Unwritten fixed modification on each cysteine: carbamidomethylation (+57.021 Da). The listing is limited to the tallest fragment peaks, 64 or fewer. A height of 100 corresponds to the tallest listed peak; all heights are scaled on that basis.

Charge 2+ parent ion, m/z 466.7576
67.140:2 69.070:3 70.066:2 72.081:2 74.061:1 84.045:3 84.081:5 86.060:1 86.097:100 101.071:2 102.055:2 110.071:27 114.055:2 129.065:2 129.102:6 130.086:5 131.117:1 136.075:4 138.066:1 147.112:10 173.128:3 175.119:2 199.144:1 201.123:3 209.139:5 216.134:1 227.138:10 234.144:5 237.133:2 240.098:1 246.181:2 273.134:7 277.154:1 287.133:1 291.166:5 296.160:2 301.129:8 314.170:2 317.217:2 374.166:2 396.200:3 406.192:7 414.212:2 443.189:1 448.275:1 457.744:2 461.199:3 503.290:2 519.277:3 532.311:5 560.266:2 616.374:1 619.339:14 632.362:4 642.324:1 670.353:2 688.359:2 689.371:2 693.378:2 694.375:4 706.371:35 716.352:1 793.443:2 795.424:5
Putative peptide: [+42.0106]-AISSSQAVK - 0.99
Theoretical neutral mass: 931.4975 Da
Mass error: +3.4 ppm
Precursor neutral mass: 931.501 Da
Explained peaks: {"147.112": "y1+ +K", "246.181": "y2+ +V", "317.217": "y3+ +A", "532.311": "y5+ +SQ", "619.339": "y6+ +S", "706.371": "y7+ +S", "114.055": "b1+ +[+42.0106]-A", "227.138": "b2+ +I", "314.170": "b3+ +S", "129.102": "y1-H2O+", "130.086": "y1-NH3+", "688.359": "y7-H2O+", "296.160": "b3-H2O+", "86.060": "a1+", "199.144": "a2+", "173.128": "IS-CO internal", "201.123": "IS internal", "287.133": "SQA internal", "374.166": "SSQA internal", "72.081": "Imm-V", "84.045": "Imm-Q-NH3", "84.081": "Imm-K-NH3", "86.097": "Imm-L/I", "101.071": "Imm-Q"}

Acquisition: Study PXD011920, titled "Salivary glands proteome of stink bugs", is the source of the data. Salivary glands of four mature females per species dissected, sonicated in extraction buffer, centrifuged; reduced, alkylated, 2D Clean-Up Kit, in-solution trypsin digestion; nanoLC-ESI Q Exactive Plus, positive mode. Recorded for this sample: material: salivary glands (mature females); extract: soluble protein, trypsin digest. The peptides result from digestion with trypsin. For these measurements the instrument was Q Exactive Plus.